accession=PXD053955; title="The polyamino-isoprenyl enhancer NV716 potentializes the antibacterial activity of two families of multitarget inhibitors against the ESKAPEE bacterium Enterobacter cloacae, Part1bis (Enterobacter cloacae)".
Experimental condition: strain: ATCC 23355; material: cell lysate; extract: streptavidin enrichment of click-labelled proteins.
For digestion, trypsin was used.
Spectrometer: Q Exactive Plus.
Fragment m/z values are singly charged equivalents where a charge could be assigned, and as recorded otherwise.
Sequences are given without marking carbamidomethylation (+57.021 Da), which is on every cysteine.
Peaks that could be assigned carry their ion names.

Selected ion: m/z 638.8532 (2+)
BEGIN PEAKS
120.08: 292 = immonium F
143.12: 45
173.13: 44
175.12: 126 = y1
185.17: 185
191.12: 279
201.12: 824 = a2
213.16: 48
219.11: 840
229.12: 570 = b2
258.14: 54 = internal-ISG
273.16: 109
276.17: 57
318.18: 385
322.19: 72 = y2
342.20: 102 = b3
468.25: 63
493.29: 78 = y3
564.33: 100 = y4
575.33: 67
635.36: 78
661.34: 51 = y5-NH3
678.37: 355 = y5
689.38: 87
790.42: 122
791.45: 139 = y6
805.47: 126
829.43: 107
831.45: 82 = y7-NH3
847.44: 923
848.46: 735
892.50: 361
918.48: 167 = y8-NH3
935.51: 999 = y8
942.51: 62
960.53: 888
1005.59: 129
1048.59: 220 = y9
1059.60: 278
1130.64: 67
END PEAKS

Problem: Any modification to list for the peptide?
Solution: Yes, specifically carbamylation on K9.

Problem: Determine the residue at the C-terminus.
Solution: Arginine, i.e. R.

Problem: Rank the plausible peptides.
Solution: DIISGINAK(+43.01)FR
Certainty: very likely
Other possibilities: none

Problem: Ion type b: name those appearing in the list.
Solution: b2 and b3.

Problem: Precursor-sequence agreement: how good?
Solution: m/z calculated: 638.8540. Resulting error: -1.3 ppm.

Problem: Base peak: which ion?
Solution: The ion observed at m/z 935.51 is y8. It represents the last 8 residues (SGINAKFR), charge 1+.

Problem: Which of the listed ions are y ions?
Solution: y1, y2, y3, y4, y5, y6, y8 and y9.